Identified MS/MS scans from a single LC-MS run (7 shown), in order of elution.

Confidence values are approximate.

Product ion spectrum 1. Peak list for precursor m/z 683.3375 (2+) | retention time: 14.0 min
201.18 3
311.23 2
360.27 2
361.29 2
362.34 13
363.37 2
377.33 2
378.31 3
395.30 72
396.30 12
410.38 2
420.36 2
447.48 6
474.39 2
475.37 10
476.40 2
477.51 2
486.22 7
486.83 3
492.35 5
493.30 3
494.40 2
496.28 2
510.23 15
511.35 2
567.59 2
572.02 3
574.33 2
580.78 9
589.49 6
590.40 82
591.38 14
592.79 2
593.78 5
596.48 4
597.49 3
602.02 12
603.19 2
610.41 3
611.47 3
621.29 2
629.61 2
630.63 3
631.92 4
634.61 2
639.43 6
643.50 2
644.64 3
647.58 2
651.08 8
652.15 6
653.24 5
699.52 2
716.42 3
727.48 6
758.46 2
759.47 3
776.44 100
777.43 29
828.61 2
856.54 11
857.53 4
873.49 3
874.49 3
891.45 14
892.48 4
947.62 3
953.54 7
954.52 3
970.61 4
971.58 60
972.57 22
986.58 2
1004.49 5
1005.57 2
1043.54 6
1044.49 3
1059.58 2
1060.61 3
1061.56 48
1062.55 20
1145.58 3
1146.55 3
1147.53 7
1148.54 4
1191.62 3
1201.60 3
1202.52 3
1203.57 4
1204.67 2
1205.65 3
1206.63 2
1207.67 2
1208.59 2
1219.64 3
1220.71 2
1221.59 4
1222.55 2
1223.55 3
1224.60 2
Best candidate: (+304.21)-GLDHEDYGR
Reliability: 0.99
Modified residues: an iTRAQ 8-plex tag on the N-terminus | Bond coverage: 7 of 8 | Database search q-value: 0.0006 | Precursor neutral mass: 1364.660 Da
Fragment annotation:
b1	362.34
b1 iso1	363.37
y3-H2O	377.33
y3-NH3	378.31
y3	395.30
y3 iso1	396.30
a2	447.48
b2	475.37
b2 iso1	476.40
y4-H2O	492.35
y4	510.23
y4 iso1	511.35
b3	590.40
b3 iso1	591.38
y5-H2O	621.29
y5	639.43
b4	727.48
y6-H2O	758.46
y6-NH3	759.47
y6	776.44
y6 iso1	777.43
b5	856.54
b5 iso1	857.53
y7-H2O	873.49
y7-NH3	874.49
y7	891.45
y7 iso1	892.48
b6-H2O	953.54
b6-H2O iso1	954.52
b6	971.58
b6 iso1	972.57
y8	1004.49
y8 iso1	1005.57
b8	1191.62

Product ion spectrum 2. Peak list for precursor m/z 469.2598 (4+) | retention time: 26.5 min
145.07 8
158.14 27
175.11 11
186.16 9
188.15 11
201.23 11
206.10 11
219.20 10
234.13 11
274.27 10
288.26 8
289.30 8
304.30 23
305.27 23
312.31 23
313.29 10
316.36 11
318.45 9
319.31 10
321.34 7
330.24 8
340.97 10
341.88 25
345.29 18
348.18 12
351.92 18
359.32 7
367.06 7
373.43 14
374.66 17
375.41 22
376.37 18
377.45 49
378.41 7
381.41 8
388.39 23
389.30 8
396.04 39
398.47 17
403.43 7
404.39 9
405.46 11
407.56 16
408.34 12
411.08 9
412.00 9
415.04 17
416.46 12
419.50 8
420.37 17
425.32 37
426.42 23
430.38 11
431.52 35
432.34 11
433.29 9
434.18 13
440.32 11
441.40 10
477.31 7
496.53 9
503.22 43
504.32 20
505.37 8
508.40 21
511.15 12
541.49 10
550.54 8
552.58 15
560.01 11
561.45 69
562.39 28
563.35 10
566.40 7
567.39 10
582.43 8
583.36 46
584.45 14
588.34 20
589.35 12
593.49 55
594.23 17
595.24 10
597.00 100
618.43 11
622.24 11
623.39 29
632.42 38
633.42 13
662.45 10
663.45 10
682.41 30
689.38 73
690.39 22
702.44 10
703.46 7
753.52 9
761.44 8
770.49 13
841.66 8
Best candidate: (+304.21)-DYVAK(+304.21)GEDVNR
Reliability: 0.99
Modified residues: an iTRAQ 8-plex tag on the N-terminus and an iTRAQ 8-plex tag on K5 | Bond coverage: 9 of 10 | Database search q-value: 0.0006 | Precursor neutral mass: 1873.010 Da
Fragment annotation:
y2++	145.07
y1-NH3	158.14
y1	175.11
y6++	345.29
b4++	377.45
b1	420.37
y9+++	431.52
y4	503.22
y7++	561.45
b2	583.36
b2 iso1	584.45
b5++	593.49
y8++	597.00
y5	632.42
y5 iso1	633.42
b3	682.41
y6	689.38
y6 iso1	690.39
b4	753.52
b10-H2O++	841.66

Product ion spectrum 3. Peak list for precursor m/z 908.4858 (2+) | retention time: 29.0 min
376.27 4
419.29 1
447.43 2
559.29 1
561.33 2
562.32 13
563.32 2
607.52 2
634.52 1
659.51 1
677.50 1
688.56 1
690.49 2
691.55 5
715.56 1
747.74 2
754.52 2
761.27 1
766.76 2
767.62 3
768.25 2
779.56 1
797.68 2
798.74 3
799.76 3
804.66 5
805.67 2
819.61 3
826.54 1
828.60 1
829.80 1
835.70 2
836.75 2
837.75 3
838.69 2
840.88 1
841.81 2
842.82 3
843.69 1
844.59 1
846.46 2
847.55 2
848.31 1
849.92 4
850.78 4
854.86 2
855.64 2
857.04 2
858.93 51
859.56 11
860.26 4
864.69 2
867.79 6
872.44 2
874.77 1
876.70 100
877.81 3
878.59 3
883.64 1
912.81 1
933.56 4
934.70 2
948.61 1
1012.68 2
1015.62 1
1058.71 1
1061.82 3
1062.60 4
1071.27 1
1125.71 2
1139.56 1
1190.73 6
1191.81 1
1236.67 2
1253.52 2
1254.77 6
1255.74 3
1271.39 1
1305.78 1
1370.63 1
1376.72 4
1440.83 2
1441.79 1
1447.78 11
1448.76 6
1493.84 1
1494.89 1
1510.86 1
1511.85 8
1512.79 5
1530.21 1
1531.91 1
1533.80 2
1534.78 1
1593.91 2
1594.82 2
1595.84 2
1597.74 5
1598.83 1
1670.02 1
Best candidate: (+304.21)-AADELEEM(+15.99)K(+304.21)R
Reliability: 0.90
Modified residues: an iTRAQ 8-plex tag on the N-terminus, oxidation on M8 and an iTRAQ 8-plex tag on K9 | Bond coverage: 5 of 9 | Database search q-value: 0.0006 | Precursor neutral mass: 1814.957 Da
Fragment annotation:
b1	376.27
b3	562.32
b3 iso1	563.32
b4	691.55
y3	754.52
b6	933.56
b6 iso1	934.70
b7	1062.60
y7	1254.77
y7 iso1	1255.74

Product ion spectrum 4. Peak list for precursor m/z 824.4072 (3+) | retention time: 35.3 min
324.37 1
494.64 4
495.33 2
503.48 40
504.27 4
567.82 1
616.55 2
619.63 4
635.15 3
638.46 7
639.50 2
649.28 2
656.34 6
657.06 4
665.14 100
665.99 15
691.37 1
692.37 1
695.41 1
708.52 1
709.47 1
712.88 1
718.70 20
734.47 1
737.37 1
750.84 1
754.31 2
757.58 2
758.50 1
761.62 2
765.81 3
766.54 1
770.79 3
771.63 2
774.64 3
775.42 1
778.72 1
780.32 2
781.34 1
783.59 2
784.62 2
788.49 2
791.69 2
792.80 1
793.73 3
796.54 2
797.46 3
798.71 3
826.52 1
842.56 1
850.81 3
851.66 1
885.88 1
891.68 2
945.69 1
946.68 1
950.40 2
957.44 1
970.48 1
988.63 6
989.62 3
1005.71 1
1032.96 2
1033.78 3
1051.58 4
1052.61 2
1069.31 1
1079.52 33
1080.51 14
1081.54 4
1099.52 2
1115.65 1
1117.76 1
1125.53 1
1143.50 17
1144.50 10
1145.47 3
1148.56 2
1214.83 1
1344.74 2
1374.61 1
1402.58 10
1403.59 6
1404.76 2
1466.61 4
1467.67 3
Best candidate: (+42.01)-M(+15.99)EAPERAGGGEPPEPGGRPVLGPR
Reliability: 0.90
Modified residues: acetylation on the N-terminus and oxidation on M1 | Bond coverage: 6 of 23 | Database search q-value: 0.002 | Precursor neutral mass: 2470.200 Da
Fragment annotation:
y10++	503.48
y6	638.46
y6 iso1	639.50
y13++	665.14
y22+++	718.70
y23+++	761.62
y18++	850.81
y10-NH3	988.63
y10-NH3 iso1	989.62
b11	1143.50
b11 iso1	1144.50
b14	1466.61
b14 iso1	1467.67

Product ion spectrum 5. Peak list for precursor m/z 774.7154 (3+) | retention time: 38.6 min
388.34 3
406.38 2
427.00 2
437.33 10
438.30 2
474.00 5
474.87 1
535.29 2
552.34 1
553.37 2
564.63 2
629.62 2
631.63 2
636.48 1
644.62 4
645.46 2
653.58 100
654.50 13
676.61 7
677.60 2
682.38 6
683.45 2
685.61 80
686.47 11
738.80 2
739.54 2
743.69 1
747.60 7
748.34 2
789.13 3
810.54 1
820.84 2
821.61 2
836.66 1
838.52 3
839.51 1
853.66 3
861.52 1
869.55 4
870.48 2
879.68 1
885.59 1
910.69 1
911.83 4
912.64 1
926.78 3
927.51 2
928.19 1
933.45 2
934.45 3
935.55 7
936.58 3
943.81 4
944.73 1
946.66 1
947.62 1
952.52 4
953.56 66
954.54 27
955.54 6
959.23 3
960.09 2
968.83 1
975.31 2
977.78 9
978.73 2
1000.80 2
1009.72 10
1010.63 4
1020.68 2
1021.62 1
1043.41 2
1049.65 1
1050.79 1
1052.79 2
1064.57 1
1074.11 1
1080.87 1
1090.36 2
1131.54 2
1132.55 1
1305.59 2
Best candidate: (+304.21)-TFEGVDPQTTSM(+15.99)RDVYR
Reliability: 0.99
Modified residues: an iTRAQ 8-plex tag on the N-terminus and oxidation on M12 | Bond coverage: 7 of 16 | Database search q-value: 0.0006 | Precursor neutral mass: 2321.124 Da
Fragment annotation:
y3	437.33
y3 iso1	438.30
b2	553.37
b3	682.38
b3 iso1	683.45
y11++	685.61
b4	739.54
b5	838.52
b5 iso1	839.51
b6-H2O	935.55
b6-H2O iso1	936.58
b6	953.56
b6 iso1	954.54
y16++	959.23

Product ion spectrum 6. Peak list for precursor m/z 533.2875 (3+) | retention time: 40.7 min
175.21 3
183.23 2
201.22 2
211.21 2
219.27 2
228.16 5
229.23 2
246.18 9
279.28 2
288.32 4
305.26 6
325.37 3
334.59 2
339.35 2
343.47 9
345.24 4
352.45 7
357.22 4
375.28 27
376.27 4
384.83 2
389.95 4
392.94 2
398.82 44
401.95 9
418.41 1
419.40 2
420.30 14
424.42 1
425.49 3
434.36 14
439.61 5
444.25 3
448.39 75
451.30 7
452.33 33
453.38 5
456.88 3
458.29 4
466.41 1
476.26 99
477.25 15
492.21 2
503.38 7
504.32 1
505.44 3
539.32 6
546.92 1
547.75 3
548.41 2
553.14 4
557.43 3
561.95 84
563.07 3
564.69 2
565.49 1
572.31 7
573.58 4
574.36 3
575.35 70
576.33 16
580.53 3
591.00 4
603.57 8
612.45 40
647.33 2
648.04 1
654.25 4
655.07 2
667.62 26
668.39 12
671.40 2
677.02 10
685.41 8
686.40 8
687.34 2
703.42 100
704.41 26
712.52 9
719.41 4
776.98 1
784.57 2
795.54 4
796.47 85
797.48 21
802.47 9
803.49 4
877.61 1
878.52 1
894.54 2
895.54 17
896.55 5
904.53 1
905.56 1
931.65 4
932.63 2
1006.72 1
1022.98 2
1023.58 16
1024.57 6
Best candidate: (+304.21)-FSQEVQVTEAR
Reliability: 0.99
Modified residues: an iTRAQ 8-plex tag on the N-terminus | Bond coverage: 10 of 10 | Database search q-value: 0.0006 | Precursor neutral mass: 1596.841 Da
Fragment annotation:
y1	175.21
y2-H2O	228.16
y2	246.18
y5++	288.32
y6-H2O++	343.47
y3-H2O	357.22
y3	375.28
y3 iso1	376.27
b4++	398.82
y7++	401.95
b5++	448.39
b1	452.33
b1 iso1	453.38
y4-H2O	458.29
y4	476.26
y4 iso1	477.25
b2	539.32
b7++	561.95
y5	575.35
y5 iso1	576.33
b8++	612.45
b9++	677.02
y6-H2O	685.41
y6	703.42
y6 iso1	704.41
b10++	712.52
b4	796.47
b4 iso1	797.48
y7	802.47
y7 iso1	803.49
b5	895.54
b5 iso1	896.55
y8	931.65
y8 iso1	932.63
b6	1023.58
b6 iso1	1024.57

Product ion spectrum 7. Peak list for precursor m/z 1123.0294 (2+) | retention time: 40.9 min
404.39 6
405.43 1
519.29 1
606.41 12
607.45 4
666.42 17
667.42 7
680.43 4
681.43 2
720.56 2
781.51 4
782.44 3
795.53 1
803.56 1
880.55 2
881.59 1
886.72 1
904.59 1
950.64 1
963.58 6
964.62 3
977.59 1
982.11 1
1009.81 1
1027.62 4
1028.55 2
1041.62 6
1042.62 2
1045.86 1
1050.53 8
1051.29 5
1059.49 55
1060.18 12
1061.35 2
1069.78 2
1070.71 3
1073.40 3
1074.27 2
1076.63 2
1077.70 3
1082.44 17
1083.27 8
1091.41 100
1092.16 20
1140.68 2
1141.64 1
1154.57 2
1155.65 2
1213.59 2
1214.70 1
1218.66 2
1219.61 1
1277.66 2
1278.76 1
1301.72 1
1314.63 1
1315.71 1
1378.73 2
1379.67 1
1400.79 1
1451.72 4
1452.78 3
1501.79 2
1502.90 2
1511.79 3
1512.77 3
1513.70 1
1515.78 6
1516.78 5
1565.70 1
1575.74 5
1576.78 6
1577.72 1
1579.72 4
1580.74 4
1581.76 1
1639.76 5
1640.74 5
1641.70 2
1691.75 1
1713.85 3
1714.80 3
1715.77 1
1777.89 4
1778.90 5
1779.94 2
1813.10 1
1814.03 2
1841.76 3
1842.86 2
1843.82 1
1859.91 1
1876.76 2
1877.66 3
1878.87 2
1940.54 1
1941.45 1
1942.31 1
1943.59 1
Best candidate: (+304.21)-VSDNM(+15.99)THLM(+15.99)VDFSQER
Reliability: 0.90
Modified residues: an iTRAQ 8-plex tag on the N-terminus, oxidation on M5 and oxidation on M9 | Bond coverage: 7 of 15 | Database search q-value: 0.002 | Precursor neutral mass: 2244.044 Da
Fragment annotation:
b1	404.39
b1 iso1	405.43
b3	606.41
b3 iso1	607.45
y5	666.42
y5 iso1	667.42
b4	720.56
y6	781.51
y6 iso1	782.44
y7	880.55
y7 iso1	881.59
y8	1027.62
y8 iso1	1028.55
a7	1077.70
b11	1579.72
b11 iso1	1580.74
y13	1639.76
y13 iso1	1640.74
y15	1841.76
y15 iso1	1842.86

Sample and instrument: The sample was prepared from Rattus rattus. Conditions of this sample: material: INS-1E insulinoma cells; strain: INS-1E. Digestion was done with trypsin. Acquisition details: instrument LTQ Orbitrap Velos, fragmentation CID. Fragments were measured at unit resolution, so match them within 0.5 m/z.